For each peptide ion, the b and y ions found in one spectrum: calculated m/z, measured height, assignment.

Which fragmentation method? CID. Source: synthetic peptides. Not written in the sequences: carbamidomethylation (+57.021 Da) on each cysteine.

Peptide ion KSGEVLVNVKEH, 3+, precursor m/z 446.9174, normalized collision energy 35
156.077 | 82 = y1 / 256.645 | 47 = y4++ / 285.119 | 59 = y2 / 307.679 | 35 = b6++ / 313.666 | 271 = y5++ / 357.213 | 47 = b7++ / 363.201 | 306 = y6++ / 402.198 | 47 = b4
413.214 | 282 = y3 / 414.235 | 94 = b8++ / 419.743 | 106 = y7++ / 463.769 | 12 = b9++ / 469.277 | 94 = y8++ / 501.267 | 259 = b5 / 512.283 | 259 = y4 / 527.816 | 12 = b10++
533.798 | 47 = y9++ / 562.309 | 200 = y10++ / 592.338 | 82 = b11++ / 605.825 | 1000 = y11++ / 614.351 | 565 = b6 / 626.326 | 741 = y5 / 713.419 | 141 = b7 / 725.394 | 235 = y6
827.462 | 71 = b8 / 838.478 | 82 = y7 / 926.531 | 35 = b9

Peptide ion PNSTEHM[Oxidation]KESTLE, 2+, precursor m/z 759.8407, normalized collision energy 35
261.145 | 30 = y2 / 299.135 | 20 = b3 / 449.224 | 20 = y4 / 529.225 | 70 = b5 / 535.732 | 20 = b9++ / 560.253 | 20 = y9++ / 578.267 | 10 = y5 / 579.248 | 60 = b10++
629.772 | 170 = b11++ / 654.293 | 210 = y11++ / 666.284 | 110 = b6 / 686.314 | 1000 = b12++ / 706.362 | 100 = y6 / 711.314 | 110 = y12++ / 813.320 | 60 = b7 / 853.397 | 60 = y7
941.415 | 50 = b8 / 990.456 | 130 = y8 / 1070.457 | 50 = b9 / 1119.499 | 30 = y9 / 1157.489 | 40 = b10 / 1220.546 | 20 = y10 / 1258.537 | 10 = b11 / 1307.578 | 40 = y11

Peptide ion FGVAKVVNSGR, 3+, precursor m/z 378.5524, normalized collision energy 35
205.097 | 160 = b2 / 232.140 | 10 = y2 / 304.166 | 60 = b3 / 319.172 | 40 = y3 / 351.221 | 40 = b7++ / 415.746 | 520 = y8++ / 433.215 | 100 = y4 / 465.280 | 800 = y9++
493.791 | 1000 = y10++ / 503.298 | 10 = b5 / 532.284 | 40 = y5 / 602.366 | 20 = b6 / 631.352 | 30 = y6 / 701.434 | 10 = b7

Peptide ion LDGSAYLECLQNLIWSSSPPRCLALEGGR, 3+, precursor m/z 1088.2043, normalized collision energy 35
564.801 | 20 = y10++ / 607.272 | 40 = b6 / 613.327 | 190 = y11++ / 656.843 | 90 = y12++ / 700.359 | 90 = y13++ / 720.356 | 30 = b7 / 743.875 | 270 = y14++ / 836.915 | 490 = y15++
849.399 | 40 = b8 / 875.440 | 10 = y8 / 893.457 | 240 = y16++ / 949.999 | 100 = y17++ / 1007.020 | 340 = y18++ / 1009.430 | 30 = b9 / 1031.542 | 10 = y9 / 1071.050 | 300 = y19++
1122.514 | 20 = b10 / 1127.592 | 220 = y20++ / 1128.594 | 120 = y10 / 1207.607 | 710 = y21++ / 1250.572 | 30 = b11 / 1272.128 | 1000 = y22++ / 1274.602 | 50 = b22++ / 1312.679 | 10 = y12
1328.670 | 780 = y23++ / 1331.144 | 40 = b23++ / 1364.615 | 20 = b12 / 1410.202 | 560 = y24++ / 1423.204 | 10 = b25++ / 1445.721 | 160 = y25++ / 1477.699 | 30 = b13 / 1487.725 | 20 = b26++
1489.237 | 10 = y26++ / 1517.747 | 50 = y27++ / 1575.261 | 20 = y28++ / 1590.783 | 40 = b14 / 1776.863 | 10 = b15

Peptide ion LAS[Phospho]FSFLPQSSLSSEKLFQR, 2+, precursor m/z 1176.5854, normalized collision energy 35
450.246 | 90 = y3 / 563.330 | 90 = y4 / 691.425 | 110 = y5 / 705.373 | 20 = y12++ / 753.899 | 50 = y13++ / 820.468 | 30 = y6 / 883.975 | 30 = y15++ / 895.424 | 10 = b16++
907.500 | 70 = y7 / 927.491 | 160 = y16++ / 994.532 | 120 = y8 / 1001.026 | 520 = y17++ / 1071.491 | 40 = b9 / 1084.525 | 30 = y18++ / 1089.530 | 20 = b19++ / 1107.616 | 60 = y9
1120.043 | 1000 = y19++ / 1194.648 | 40 = y10 / 1281.680 | 60 = y11 / 1409.738 | 10 = y12 / 1506.791 | 530 = y13 / 1619.875 | 50 = y14

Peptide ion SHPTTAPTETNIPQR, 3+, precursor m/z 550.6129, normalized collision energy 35
175.119 | 30 = y1 / 200.619 | 70 = y3++ / 225.098 | 110 = b2 / 257.161 | 20 = y4++ / 298.145 | 10 = b6++ / 303.178 | 30 = y2 / 314.182 | 20 = y5++ / 346.672 | 20 = b7++
364.706 | 60 = y6++ / 397.196 | 20 = b8++ / 400.230 | 1000 = y3 / 423.199 | 20 = b4 / 429.227 | 30 = y7++ / 461.717 | 60 = b9++ / 479.751 | 40 = y8++ / 512.241 | 160 = b10++
513.314 | 250 = y4 / 524.246 | 110 = b5 / 528.278 | 190 = y9++ / 569.262 | 240 = b11++ / 595.283 | 150 = b6 / 614.320 | 20 = y11++ / 625.804 | 700 = b12++ / 627.357 | 200 = y5
664.844 | 30 = y12++ / 674.331 | 60 = b13++ / 692.336 | 20 = b7 / 713.370 | 70 = y13++ / 728.405 | 150 = y6 / 738.360 | 90 = b14++ / 793.384 | 30 = b8 / 857.448 | 30 = y7
922.427 | 40 = b9 / 1023.474 | 10 = b10 / 1137.517 | 20 = b11 / 1250.601 | 10 = b12

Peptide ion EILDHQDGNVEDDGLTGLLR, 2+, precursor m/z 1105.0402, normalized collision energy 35
401.287 | 10 = y3 / 458.309 | 60 = y4 / 559.356 | 100 = y5 / 608.304 | 70 = b5 / 625.786 | 20 = b11++ / 651.338 | 20 = y12++ / 672.440 | 30 = y6 / 729.462 | 1000 = y7
736.362 | 120 = b6 / 737.363 | 30 = y14++ / 801.392 | 20 = y15++ / 844.489 | 530 = y8 / 851.389 | 230 = b7 / 869.921 | 760 = y16++ / 908.411 | 30 = b8 / 927.435 | 250 = y17++
959.516 | 250 = y9 / 983.977 | 310 = y18++ / 1022.454 | 80 = b9 / 1040.519 | 90 = y19++ / 1088.558 | 480 = y10 / 1121.522 | 80 = b10 / 1187.627 | 150 = y11 / 1250.565 | 110 = b11
1301.670 | 70 = y12 / 1358.691 | 640 = y13 / 1365.592 | 230 = b12 / 1473.718 | 380 = y14 / 1480.619 | 370 = b13 / 1601.777 | 180 = y15 / 1650.724 | 50 = b15 / 1738.835 | 30 = y16
1751.772 | 20 = b16 / 1853.862 | 20 = y17 / 1921.877 | 20 = b18

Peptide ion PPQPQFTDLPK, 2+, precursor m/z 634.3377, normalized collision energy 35
244.166 | 400 = y2 / 323.171 | 140 = b3 / 357.250 | 410 = y3 / 472.277 | 50 = y4 / 473.256 | 50 = y8++ / 537.285 | 30 = y9++ / 548.283 | 40 = b5 / 573.324 | 90 = y5
585.811 | 350 = y10++ / 695.351 | 50 = b6 / 720.393 | 80 = y6 / 796.399 | 50 = b7 / 848.451 | 40 = y7 / 911.426 | 1000 = b8 / 945.504 | 780 = y8 / 1024.510 | 640 = b9
1073.563 | 50 = y9 / 1170.615 | 60 = y10

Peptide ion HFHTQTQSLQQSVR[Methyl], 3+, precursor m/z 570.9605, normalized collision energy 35
188.121 | 20 = y3++ / 189.135 | 210 = y1 / 211.600 | 100 = b3++ / 252.150 | 30 = y4++ / 262.124 | 30 = b4++ / 285.135 | 90 = b2 / 288.203 | 60 = y2 / 316.180 | 150 = y5++
326.154 | 170 = b5++ / 372.722 | 950 = y6++ / 375.235 | 350 = y3 / 376.677 | 100 = b6++ / 416.238 | 120 = y7++ / 422.194 | 110 = b3 / 440.707 | 390 = b7++ / 480.267 | 170 = y8++
484.223 | 650 = b8++ / 503.294 | 700 = y4 / 523.241 | 230 = b4 / 530.791 | 320 = y9++ / 540.765 | 630 = b9++ / 594.820 | 90 = y10++ / 604.794 | 590 = b10++ / 631.352 | 1000 = y5
645.344 | 90 = y11++ / 651.300 | 150 = b5 / 668.823 | 980 = b11++ / 712.339 | 220 = b12++ / 744.436 | 270 = y6 / 752.347 | 270 = b6 / 761.873 | 200 = b13++ / 787.408 | 40 = y13++
831.468 | 470 = y7 / 880.406 | 170 = b7 / 959.527 | 90 = y8 / 967.438 | 50 = b8 / 1060.575 | 60 = y9 / 1080.522 | 50 = b9 / 1522.740 | 10 = b13

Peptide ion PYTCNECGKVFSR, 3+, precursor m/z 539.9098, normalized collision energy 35
261.123 | 120 = b2 / 262.151 | 40 = y2 / 318.695 | 10 = y5++ / 347.206 | 20 = y6++ / 362.171 | 40 = b3 / 409.219 | 120 = y3 / 427.221 | 180 = y7++ / 491.742 | 20 = y8++
508.288 | 170 = y4 / 522.202 | 70 = b4 / 548.764 | 50 = y9++ / 605.255 | 20 = b10++ / 628.779 | 140 = y10++ / 636.383 | 30 = y5 / 679.303 | 1000 = y11++ / 693.404 | 70 = y6
760.835 | 520 = y12++ / 765.287 | 30 = b6 / 853.435 | 30 = y7 / 982.477 | 20 = y8 / 1096.520 | 20 = y9

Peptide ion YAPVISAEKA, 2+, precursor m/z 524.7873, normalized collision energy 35
235.108 | 80 = b2 / 407.737 | 1000 = y8++ / 418.230 | 20 = y4 / 431.229 | 20 = b4 / 443.256 | 10 = y9++ / 480.263 | 70 = b9++ / 505.262 | 150 = y5 / 544.313 | 40 = b5
618.346 | 60 = y6 / 631.345 | 20 = b6 / 702.382 | 10 = b7 / 717.414 | 10 = y7 / 814.467 | 310 = y8 / 831.425 | 30 = b8

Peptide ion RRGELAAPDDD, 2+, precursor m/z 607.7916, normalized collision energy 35
313.210 | 10 = b2 / 342.201 | 20 = b6++ / 364.099 | 20 = y3 / 377.720 | 60 = b7++ / 426.246 | 20 = b8++ / 461.151 | 150 = y4 / 483.759 | 810 = b9++ / 499.274 | 10 = b4
532.189 | 50 = y5 / 541.273 | 1000 = b10++ / 683.395 | 30 = b6 / 754.432 | 60 = b7

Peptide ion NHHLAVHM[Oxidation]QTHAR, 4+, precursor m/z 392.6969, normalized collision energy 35
246.156 | 59 = y2 / 252.109 | 255 = b2 / 287.148 | 118 = b5++ / 299.477 | 157 = y7+++ / 306.664 | 39 = y5++ / 319.489 | 39 = b8+++ / 332.500 | 59 = y8+++ / 336.682 | 59 = b6++
356.179 | 78 = y9+++ / 362.175 | 98 = b9+++ / 380.182 | 529 = y6++ / 383.215 | 294 = y3 / 405.212 | 59 = b7++ / 439.560 | 1000 = y11+++ / 441.544 | 39 = b11+++ / 448.711 | 353 = y7++
478.730 | 39 = b8++ / 484.263 | 59 = y4 / 485.246 | 177 = y12+++ / 498.246 | 157 = y8++ / 502.252 | 78 = b4 / 533.764 | 177 = y9++ / 573.289 | 59 = b5 / 590.306 | 59 = y10++
672.358 | 59 = b6

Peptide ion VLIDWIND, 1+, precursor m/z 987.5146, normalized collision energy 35
326.244 | 20 = b3 / 361.172 | 20 = y3 / 441.271 | 60 = b4 / 547.251 | 90 = y4 / 627.350 | 1000 = b5 / 662.278 | 90 = y5 / 740.434 | 930 = b6 / 775.362 | 170 = y6
854.477 | 320 = b7 / 888.446 | 380 = y7